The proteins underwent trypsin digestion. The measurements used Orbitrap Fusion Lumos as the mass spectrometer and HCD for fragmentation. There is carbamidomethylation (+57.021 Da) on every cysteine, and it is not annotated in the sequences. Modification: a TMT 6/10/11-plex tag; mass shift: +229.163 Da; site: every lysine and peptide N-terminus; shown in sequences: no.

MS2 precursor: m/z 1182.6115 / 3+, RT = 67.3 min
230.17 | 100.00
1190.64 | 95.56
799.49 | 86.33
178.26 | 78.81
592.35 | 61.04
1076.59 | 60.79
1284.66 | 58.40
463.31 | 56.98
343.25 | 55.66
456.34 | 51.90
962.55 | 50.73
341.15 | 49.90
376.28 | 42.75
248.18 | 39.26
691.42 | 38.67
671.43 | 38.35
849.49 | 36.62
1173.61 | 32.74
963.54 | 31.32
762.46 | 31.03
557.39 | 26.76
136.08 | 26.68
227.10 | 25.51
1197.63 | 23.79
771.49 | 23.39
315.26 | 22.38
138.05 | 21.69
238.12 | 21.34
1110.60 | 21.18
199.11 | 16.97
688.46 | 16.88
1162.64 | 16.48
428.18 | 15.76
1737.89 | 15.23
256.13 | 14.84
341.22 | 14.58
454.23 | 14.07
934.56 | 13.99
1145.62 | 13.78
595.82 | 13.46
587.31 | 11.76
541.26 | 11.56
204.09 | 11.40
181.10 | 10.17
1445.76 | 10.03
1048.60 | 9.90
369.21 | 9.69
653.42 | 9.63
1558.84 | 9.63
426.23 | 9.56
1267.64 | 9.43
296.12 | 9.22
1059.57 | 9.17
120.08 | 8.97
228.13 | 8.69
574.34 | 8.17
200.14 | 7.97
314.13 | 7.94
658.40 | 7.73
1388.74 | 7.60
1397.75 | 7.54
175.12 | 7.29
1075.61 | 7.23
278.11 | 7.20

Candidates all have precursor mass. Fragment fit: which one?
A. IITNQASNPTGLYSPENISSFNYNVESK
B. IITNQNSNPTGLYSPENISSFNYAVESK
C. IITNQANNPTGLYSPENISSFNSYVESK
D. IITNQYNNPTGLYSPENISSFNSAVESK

It's D: IITNQYNNPTGLYSPENISSFNSAVESK. How many b and y ions does each candidate match? 9 for A, 10 for B, 9 for C and 23 for D.

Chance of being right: 0.99
Fragment assignments: 230.17 = whole tag, 1190.64 = b8, 799.49 = b5, 592.35 = y3, 1076.59 = b7, 1284.66 = y10, 463.31 = y2, 343.25 = b1, 456.34 = b2, 962.55 = b6, 341.15 = PEN internal, 376.28 = y1, 691.42 = y4, 671.43 = b4, 849.49 = y6, 1173.61 = b8-NH3, 963.54 = y7, 762.46 = y5, 557.39 = b3, 136.08 = Y immonium, 227.10 = PE internal, 1197.63 = y9, 771.49 = a5, 315.26 = a1, 238.12 = PTG-H2O internal, 1110.60 = y8, 199.11 = PT internal, 1162.64 = a8, 428.18 = SPEN internal, 1737.89 = y14, 256.13 = PTG internal, 454.23 = PENI internal, 934.56 = a6, 541.26 = PENIS internal, 181.10 = PT-H2O internal, 1445.76 = b11, 1048.60 = a7, 369.21 = PTGL internal, 653.42 = b4-H2O, 1558.84 = b12, 1267.64 = y10-NH3, 296.12 = SPE-H2O internal, 1059.57 = b7-NH3, 120.08 = F immonium, 228.13 = NI internal, 574.34 = y3-H2O, 200.14 = NI-CO internal, 314.13 = SPE internal, 1388.74 = b10, 1397.75 = y11, 278.11 = YN internal